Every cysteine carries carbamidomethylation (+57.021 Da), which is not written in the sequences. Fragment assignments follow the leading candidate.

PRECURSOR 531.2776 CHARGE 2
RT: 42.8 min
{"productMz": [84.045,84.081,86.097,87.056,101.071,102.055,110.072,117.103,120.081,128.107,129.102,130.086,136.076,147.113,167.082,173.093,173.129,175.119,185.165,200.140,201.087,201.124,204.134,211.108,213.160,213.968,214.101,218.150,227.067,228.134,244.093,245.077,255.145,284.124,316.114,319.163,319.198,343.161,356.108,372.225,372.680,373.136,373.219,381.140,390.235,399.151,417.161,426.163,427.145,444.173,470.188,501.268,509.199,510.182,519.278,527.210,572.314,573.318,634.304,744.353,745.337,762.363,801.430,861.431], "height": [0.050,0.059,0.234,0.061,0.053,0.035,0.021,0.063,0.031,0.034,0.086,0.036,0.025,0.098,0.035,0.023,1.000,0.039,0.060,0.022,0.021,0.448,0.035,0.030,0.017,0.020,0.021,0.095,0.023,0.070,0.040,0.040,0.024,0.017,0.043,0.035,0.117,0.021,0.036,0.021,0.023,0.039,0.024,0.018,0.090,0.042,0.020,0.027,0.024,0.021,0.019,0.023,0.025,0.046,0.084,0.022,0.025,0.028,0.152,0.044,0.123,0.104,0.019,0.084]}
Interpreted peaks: [(147.113, "y1 +K"), (218.150, "y2 +A"), (319.198, "y3 +T"), (390.235, "y4 +A"), (519.278, "y5 +E"), (634.304, "y6 +D"), (762.363, "y7 +Q"), (861.431, "y8 +V"), (201.124, "b2 +SL"), (129.102, "y1-H2O"), (130.086, "y1-NH3"), (200.140, "y2-H2O"), (372.225, "y4-H2O"), (501.268, "y5-H2O"), (744.353, "y7-H2O"), (745.337, "y7-NH3"), (372.680, "y7-H2O++"), (173.129, "a2"), (173.093, "internal-AT"), (185.165, "internal-LV-CO"), (201.087, "internal-EA"), (213.160, "internal-LV"), (227.067, "internal-DE-H2O"), (228.134, "internal-VQ"), (244.093, "internal-QD"), (245.077, "internal-DE"), (316.114, "internal-DEA"), (343.161, "internal-VQD"), (373.136, "internal-QDE"), (417.161, "internal-DEAT"), (444.173, "internal-QDEA"), (84.045, "immonium E-H2O"), (84.081, "immonium K-NH3"), (86.097, "immonium L/I"), (101.071, "immonium Q"), (102.055, "immonium E")]
ID: SLVQDEATAK 99%
Modified residues: none
Elemental formula: C44H76N12O18
Monoisotopic mass: 1060.5401 Da
Share of listed intensity explained: 81%
Bond coverage: 8 of 9
From protein: ATP-dependent protease ATPase subunit HslU (hslU, P63796)
Precursor neutral mass: 1060.541 Da

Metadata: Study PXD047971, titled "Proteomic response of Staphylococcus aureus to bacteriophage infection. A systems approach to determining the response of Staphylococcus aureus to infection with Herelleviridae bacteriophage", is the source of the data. Species sampled: Staphylococcus aureus. Experimental condition: strain: SA191REV (sequence type 239); material: cells; medium: LB. The digestion used trypsin. Tandem mass spectra were obtained on Q Exactive HF.